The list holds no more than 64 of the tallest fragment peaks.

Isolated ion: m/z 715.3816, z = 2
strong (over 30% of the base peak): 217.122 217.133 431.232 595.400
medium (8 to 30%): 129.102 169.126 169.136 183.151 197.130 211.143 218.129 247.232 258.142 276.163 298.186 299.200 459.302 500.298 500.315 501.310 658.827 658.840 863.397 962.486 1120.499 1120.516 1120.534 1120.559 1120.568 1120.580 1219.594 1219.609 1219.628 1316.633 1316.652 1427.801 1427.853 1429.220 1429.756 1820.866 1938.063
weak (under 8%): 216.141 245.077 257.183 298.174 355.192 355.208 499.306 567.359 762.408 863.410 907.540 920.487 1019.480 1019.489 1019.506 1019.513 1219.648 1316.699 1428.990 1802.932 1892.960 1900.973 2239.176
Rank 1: IPVTGVLDEETKE (99%)
Mods: none | Elemental formula: C62H104N14O24 | Precursor mass error: +9.7 ppm | Taxon: Homo sapiens | Precursor neutral mass: 1428.749 Da | Order taken from the database: L7-T11, K12-E13
Matched peaks:
y(2) +KE: 276.16
y(7): 863.40
y(8) +V: 962.49
y(9) +G: 1019.49
y(10) +T: 1120.53
y(11) +V: 1219.61
y(12) +P: 1316.65
y(12)++: 658.83
b(2) +IP: 211.14
b(6): 567.36
y(2)-H2O: 258.14
a(2): 183.15
p: 1429.76

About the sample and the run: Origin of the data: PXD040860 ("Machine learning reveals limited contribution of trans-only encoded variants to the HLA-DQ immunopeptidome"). The sample analysed here came from Homo sapiens. The sample: run type: fraction series; strain: IHW09063; material: HLA-homozygous B lymphoblastoid cells; medium: RPMI with 15% fetal bovine serum and sodium pyruvate; extract: HLA-DQ-bound peptides (SPVL3 antibody affinity eluate); fraction: RP-HPLC fraction 21. No protease digestion was performed before the peptides were measured. Mass spectrometer used: TripleTOF 5600.